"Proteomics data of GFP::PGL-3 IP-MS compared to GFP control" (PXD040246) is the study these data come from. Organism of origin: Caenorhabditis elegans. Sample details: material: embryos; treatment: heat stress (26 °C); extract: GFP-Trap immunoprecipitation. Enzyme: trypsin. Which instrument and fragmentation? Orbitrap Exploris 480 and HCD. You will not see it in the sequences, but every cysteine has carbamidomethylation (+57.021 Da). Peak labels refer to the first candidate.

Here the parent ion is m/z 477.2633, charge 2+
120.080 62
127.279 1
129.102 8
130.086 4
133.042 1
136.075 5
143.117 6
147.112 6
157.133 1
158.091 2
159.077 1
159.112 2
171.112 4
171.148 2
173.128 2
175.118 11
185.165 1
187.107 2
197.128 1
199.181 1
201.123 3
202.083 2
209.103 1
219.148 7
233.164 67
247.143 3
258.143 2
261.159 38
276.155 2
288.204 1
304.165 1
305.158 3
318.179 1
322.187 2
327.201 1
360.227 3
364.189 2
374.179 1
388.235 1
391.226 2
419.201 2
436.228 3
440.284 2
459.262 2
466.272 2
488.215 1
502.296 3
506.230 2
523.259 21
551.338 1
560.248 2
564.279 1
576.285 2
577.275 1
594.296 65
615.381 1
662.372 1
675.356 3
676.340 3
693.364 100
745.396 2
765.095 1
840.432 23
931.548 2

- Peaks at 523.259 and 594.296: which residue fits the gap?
  Observed difference: 71.037. Matching residue: alanine (A). Residue mass: 71.037.

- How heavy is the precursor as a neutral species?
  952.512 Da, found by subtracting 1.00728 from the m/z and multiplying the difference by 2.

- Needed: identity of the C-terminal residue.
  Residue: arginine (R).

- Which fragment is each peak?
  175.118  y1
322.187  y2
436.228  y3
523.259  y4
594.296  y5
693.364  y6
840.432  y7
261.159  b2
360.227  b3
158.091  y1-17
305.158  y2-17
419.201  y3-17
506.230  y4-17
576.285  y5-18
577.275  y5-17
675.356  y6-18
676.340  y6-17
233.164  a2
143.117  int VA-28
159.077  int AS
171.112  int VA
202.083  int SN
219.148  int FV-28
247.143  int FV
258.143  int VAS
318.179  int FVA
120.080  Imm-F

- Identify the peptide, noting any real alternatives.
  LFVASNFR 99%

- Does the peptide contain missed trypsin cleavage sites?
  No missed sites.